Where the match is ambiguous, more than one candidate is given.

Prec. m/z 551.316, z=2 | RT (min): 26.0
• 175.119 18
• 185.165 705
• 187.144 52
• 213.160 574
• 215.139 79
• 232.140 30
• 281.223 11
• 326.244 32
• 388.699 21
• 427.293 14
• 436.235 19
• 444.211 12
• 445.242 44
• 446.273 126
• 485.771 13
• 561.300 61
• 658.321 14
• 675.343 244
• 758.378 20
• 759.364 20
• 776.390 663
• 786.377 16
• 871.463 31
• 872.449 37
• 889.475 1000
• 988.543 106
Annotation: 175.119 y1 +R; 232.140 y2 +G; 446.273 y3 +K[hydroxyisobutyryl]; 561.300 y4 +D; 675.343 y5 +N; 776.390 y6 +T; 388.699 y6++; 889.475 y7 +I; 445.242 y7++; 988.543 y8 +V; 213.160 b2 +IV; 326.244 b3 +I; 427.293 b4 +T; 658.321 y5-NH3; 758.378 y6-H2O; 759.364 y6-NH3; 871.463 y7-H2O; 872.449 y7-NH3; 436.235 y7-H2O++; 485.771 y8-H2O++; 185.165 a2; 187.144 IT-CO internal; 215.139 IT internal; 444.211 NDK[hydroxyisobutyryl] internal
Putative peptide: IVITNDK[hydroxyisobutyryl]GR [probable, 90%]
PTMs: hydroxyisobutyrylation on K7 | Theoretical neutral mass: 1100.6190 Da | Explained intensity: 99% | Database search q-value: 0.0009 | Precursor neutral mass: 1100.617 Da | Order taken from the database: none

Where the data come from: Conditions of this sample: organism: Botrytis cinerea; strain: B05.10; material: mycelium; genotype: wild type; medium: YEPD; extract: anti-lactyllysine enriched tryptic peptides. Digestion enzyme: trypsin. Instrument and fragmentation method: Q Exactive HF, HCD.